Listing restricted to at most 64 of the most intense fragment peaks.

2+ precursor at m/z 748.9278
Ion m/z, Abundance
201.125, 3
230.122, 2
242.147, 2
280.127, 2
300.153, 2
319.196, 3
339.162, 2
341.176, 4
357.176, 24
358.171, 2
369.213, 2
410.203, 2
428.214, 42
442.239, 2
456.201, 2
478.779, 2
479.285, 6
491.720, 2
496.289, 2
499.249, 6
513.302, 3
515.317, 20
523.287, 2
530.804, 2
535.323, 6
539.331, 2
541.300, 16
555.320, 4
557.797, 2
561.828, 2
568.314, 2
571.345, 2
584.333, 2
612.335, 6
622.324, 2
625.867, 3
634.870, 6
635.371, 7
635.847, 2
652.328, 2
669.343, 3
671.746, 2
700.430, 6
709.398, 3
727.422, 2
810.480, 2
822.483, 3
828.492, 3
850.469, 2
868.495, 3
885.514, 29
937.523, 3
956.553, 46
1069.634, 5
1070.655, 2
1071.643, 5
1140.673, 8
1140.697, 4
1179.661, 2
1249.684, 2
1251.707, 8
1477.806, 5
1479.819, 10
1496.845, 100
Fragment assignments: y_3 (319.20) | y_5 (515.32) | y_6 (700.43) | y_7 (828.49) | y_8 (885.51) | y_9 (956.55) | y_9^2+ (478.78) | y_10 (1069.63) | y_10^2+ (535.32) | y_11 (1140.67) | y_12^2+ (634.87) | b_3 (357.18) | b_4 (428.21) | b_5 (541.30) | b_6 (612.34) | b_12 (1249.68) | y_7-H2O (810.48) | y_8-NH3 (868.50) | y_11-H2O^2+ (561.83) | y_12-NH3 (1251.71) | y_12-H2O^2+ (625.87) | b_3-H2O (339.16) | b_4-H2O (410.20) | b_5-H2O (523.29) | b_7-NH3 (652.33) | a_2 (201.13) | a_5 (513.30) | parent (1496.85) | int LQ (242.15) | int PVAT (369.21) | int AGQK[Carbamidomethyl] (442.24) | y_12^2+ isotope (635.37)
Putative IDs:
1. DLQAIAGQK[Carbamidomethyl]PVATK (0.90)
Precursor mass error: +3.5 ppm; Explained intensity: 80%; Bonds covered: 10 of 13; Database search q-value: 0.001; Protein: Large ribosomal subunit protein uL5 (rplE, B8H4E6); Protein positions: 62-75; Protein's organism: Caulobacter vibrioides

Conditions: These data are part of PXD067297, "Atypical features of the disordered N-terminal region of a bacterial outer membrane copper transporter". The sample was prepared from Caulobacter vibrioides NA1000. Conditions of this sample: strain: NA1000; medium: PYE. The enzyme used for digestion was trypsin. Instrument = timsTOF Pro.